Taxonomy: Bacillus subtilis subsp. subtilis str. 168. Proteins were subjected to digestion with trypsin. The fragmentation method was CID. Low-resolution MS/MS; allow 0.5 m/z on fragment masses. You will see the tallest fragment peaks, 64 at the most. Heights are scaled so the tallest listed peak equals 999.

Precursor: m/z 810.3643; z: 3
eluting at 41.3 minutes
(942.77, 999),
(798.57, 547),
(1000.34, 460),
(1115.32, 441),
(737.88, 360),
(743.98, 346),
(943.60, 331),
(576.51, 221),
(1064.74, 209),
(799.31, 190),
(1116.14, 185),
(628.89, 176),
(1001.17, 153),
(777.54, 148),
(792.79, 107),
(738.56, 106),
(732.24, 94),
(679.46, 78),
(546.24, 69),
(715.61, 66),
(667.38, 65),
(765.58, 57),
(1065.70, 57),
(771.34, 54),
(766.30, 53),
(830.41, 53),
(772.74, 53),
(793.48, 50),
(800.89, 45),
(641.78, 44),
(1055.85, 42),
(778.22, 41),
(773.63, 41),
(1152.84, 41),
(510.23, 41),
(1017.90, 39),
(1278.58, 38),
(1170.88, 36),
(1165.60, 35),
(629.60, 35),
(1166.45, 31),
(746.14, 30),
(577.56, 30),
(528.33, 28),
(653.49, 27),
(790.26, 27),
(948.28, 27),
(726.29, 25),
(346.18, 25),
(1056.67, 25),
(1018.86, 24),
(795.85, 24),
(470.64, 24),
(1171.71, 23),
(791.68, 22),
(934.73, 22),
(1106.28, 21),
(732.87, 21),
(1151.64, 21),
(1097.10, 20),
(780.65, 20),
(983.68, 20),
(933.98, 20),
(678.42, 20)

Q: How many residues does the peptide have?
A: Peptide length = 21 residues.

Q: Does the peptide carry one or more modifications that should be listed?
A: None to report.

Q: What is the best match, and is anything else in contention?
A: VTTEDPQNDFMPDTGKIMAYR
Match confidence: 90%

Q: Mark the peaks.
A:
b(5): 546.24
y(10) 2+: 576.51
y(16) 3+: 628.89
y(11) 2+: 641.78
y(5): 653.49
y(12) 2+: 715.61
y(19) 3+: 743.98
b(7): 771.34
y(20) 3+: 777.54
y(16) 2+: 942.77
b(9) or y(17) 2+: 1000.34
y(18) 2+: 1064.74
y(19) 2+: 1115.32
y(10): 1151.64
y(20) 2+: 1165.60
b(11): 1278.58

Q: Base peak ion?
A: mz=942.77; ion=y(16) 2+; description=the last 16 residues (PQNDFMPDTGKIMAYR), charge 2+

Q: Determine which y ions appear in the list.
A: y5, y10, y11, y12, y16, y18, y19 and y20.

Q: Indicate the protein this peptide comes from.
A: Pyruvate carboxylase (pyc, Q9KWU4), residues 349 to 369.